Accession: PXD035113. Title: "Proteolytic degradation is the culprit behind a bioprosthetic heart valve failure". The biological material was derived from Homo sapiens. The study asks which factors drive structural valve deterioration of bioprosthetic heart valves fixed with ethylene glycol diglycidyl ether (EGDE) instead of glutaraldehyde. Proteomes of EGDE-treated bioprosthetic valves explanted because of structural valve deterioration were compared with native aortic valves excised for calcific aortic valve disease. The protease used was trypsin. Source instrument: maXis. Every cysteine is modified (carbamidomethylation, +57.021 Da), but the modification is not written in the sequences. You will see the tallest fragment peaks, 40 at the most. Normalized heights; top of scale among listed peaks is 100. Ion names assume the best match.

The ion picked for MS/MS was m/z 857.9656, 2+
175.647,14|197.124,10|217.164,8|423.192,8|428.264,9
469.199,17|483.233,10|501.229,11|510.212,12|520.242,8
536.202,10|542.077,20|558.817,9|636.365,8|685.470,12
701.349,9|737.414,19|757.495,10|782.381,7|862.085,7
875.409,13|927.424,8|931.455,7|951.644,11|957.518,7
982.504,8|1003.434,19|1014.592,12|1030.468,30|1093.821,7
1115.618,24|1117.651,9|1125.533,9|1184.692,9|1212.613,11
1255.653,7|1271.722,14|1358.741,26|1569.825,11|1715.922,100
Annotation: 501.229 b(6) | 636.365 y(12)^2+ | 685.470 y(6) | 701.349 b(8) | 1014.592 y(9) | 1030.468 b(11) | 1115.618 y(10) | 1271.722 y(12) | 1358.741 y(13) | 1569.825 y(15)-17
Candidates, best first: {"GADLSGVTEEAPLKLSK": "85%"}
PTMs: none; Monoisotopic mass: 1713.9149 Da; Share of listed intensity explained: 28%; Backbone bonds with an ion: 6 of 16; Protein: Alpha-1-antitrypsin (SERPINA1, P01009); Position in protein: 339-355; Taxon: Homo sapiens; Observed mass: 1713.917 Da; Order taken from the database: G1-L4, E9-A11, P12-K17